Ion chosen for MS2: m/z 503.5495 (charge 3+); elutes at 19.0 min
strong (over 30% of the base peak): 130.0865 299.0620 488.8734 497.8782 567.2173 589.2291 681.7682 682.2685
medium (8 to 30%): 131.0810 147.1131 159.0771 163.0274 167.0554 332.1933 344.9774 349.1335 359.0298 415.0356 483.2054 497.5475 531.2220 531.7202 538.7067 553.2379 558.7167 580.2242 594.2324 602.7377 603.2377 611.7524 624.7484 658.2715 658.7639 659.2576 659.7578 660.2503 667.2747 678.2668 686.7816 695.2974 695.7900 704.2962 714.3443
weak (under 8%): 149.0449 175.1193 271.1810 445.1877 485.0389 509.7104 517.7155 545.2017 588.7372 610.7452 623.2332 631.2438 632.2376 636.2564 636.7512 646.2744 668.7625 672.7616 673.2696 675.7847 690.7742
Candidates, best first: none found

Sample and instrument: Sample: Homo sapiens. Experimental condition: strain: HEK293T; material: recombinant protein purified from conditioned medium; genotype: wild type; protein: FBN1 C-terminal fragment. Digestion of the proteins employed trypsin. MS2 spectra: HCD, acquired on Q Exactive.